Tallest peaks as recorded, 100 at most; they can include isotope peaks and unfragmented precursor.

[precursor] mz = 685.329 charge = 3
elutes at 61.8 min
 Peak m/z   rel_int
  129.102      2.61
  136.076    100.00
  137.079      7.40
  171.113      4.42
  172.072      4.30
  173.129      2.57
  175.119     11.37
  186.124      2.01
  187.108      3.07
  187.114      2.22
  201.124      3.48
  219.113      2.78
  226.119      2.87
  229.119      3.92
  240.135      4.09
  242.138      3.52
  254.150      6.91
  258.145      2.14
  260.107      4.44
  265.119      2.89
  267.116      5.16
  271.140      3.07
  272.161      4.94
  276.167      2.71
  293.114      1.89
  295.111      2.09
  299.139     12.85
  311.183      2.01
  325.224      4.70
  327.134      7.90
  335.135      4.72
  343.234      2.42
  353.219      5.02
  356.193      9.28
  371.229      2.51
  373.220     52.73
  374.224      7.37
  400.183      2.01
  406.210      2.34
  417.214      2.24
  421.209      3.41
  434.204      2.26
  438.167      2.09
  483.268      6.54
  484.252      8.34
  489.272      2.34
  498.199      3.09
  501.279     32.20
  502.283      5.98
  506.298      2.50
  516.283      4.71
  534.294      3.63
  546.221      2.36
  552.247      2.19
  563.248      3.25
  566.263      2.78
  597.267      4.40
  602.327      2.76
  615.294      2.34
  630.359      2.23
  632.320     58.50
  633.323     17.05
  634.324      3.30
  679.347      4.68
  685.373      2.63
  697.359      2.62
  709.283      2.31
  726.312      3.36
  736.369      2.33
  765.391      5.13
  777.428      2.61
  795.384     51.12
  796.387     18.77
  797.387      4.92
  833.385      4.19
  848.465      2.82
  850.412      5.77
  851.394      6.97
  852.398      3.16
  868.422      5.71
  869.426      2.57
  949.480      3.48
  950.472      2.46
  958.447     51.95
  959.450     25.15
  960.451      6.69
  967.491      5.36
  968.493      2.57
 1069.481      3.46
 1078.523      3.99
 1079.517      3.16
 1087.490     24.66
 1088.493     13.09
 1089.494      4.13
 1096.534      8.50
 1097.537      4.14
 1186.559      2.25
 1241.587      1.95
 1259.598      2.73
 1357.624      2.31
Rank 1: IGTVYYGNVEYYMQPTR
Confidence: 0.99
Elemental formula: C94H136N22O28S
Intensity explained: 91%
Bond coverage: 14 of 16
Assigned peaks: 136.076: imm Y | 137.079: imm Y M+1 | 171.113: b2 | 172.072: int(GN) | 173.129: int(TV-CO) | 175.119: y1 | 187.114: y3++ | 201.124: int(TV) | 226.119: int(QP) | 229.119: int(VE) | 240.135: int(GTV-H2O) | 242.138: y4-H2O++ | 254.150: b3-H2O | 258.145: int(GTV) | 260.107: int(MQ) | 265.119: int(EY-CO) | 267.116: int(YM-CO) | 271.140: int(GNV) | 272.161: b3 | 276.167: y2 | 293.114: int(EY) | 295.111: int(YM) | 299.139: int(YY-CO) | 327.134: int(YY) | 335.135: int(YGN) | 343.234: a4 | 353.219: b4-H2O | 356.193: y3-NH3 | 371.229: b4 | 373.220: y3 | 374.224: y3 M+1 | 400.183: int(GNVE) | 421.209: int(GTVY) | 434.204: int(YGNV) | 483.268: y4-H2O | 484.252: y4-NH3 | 498.199: int(YYGN) | 501.279: y4 | 502.283: y4 M+1 | 506.298: a5 | 516.283: b5-H2O | 534.294: b5 | 615.294: y5-NH3 | 632.320: y5 | 633.323: y5 M+1 | 634.324: y5 M+2 | 679.347: b6-H2O | 697.359: b6 | 736.369: b7-H2O | 795.384: y6 | 796.387: y6 M+1 | 797.387: y6 M+2 | 850.412: b8-H2O | 851.394: b8-NH3 | 852.398: b8-NH3 M+1 | 868.422: b8 | 869.426: b8 M+1 | 949.480: b9-H2O | 950.472: b9-NH3 | 958.447: y7 | 959.450: y7 M+1 | 960.451: y7 M+2 | 967.491: b9 | 968.493: b9 M+1 | 1069.481: y8-H2O | 1078.523: b10-H2O | 1079.517: b10-H2O M+1 | 1087.490: y8 | 1088.493: y8 M+1 | 1089.494: y8 M+2 | 1096.534: b10 | 1097.537: b10 M+1 | 1186.559: y9 | 1241.587: b11-H2O | 1259.598: b11 | 1357.624: y11

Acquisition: Organisms in this study: Sulfurospirillum multivorans and Sulfurospirillum cavolei NBRC 109482. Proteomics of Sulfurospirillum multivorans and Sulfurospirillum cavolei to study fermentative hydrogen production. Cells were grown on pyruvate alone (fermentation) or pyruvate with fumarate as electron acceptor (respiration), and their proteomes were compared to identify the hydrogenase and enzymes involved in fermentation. Sample details: material: cells; extract: crude extract, short SDS gel cleanup. Digestion of the proteins employed trypsin. Instrument: Orbitrap Fusion (fragmentation by HCD).